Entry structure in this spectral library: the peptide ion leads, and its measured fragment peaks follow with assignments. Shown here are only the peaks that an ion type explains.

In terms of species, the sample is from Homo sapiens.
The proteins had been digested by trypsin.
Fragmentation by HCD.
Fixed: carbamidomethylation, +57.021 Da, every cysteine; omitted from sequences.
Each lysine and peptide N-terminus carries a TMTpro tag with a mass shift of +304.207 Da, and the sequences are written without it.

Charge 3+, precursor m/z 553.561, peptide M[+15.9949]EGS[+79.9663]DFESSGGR
(120.080 999) <Imm-F>
(158.092 180) <y1-17>
(175.119 174) <y1>
(215.114 67) <y2-17>
(249.123 36) <int. FE-28>
(272.135 103) <y3-17>
(277.118 38) <int. FE>
(289.161 145) <y3>
(305.214 137) <intact tag>
(359.167 58) <y4-17>
(376.193 287) <y4>
(445.215 59) <y5-18>
(446.198 42) <y5-17>
(452.249 340) <b1>
(463.225 900) <y5>
(517.293 90) <b2-64>
(574.256 203) <y6-18>
(574.314 32) <b3-64>
(581.291 149) <b2>
(592.267 494) <y6>
(638.312 46) <b3>
(707.332 30) <b4-98>
(739.334 151) <y7>
(822.360 359) <b5-98>
(920.337 46) <b5>
(969.428 78) <b6-98>
Probability: 99%

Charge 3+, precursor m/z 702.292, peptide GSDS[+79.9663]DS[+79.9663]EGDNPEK
(199.107 174) <int. PE-28>
(227.102 124) <int. PE>
(305.214 153) <intact tag>
(330.206 86) <y3-18^2>
(339.211 574) <y3^2>
(362.235 169) <b1>
(421.273 51) <a2>
(449.267 179) <b2>
(451.319 954) <y1>
(562.351 291) <y2-18>
(564.293 380) <b3>
(580.361 652) <y2>
(633.315 99) <b4-98>
(659.403 77) <y3-18>
(677.414 999) <y3>
(748.341 178) <b5-98>
(791.456 46) <y4>
(846.318 57) <b5>
(915.341 40) <b6-98>
(1044.383 57) <b7-98>
Probability: 99%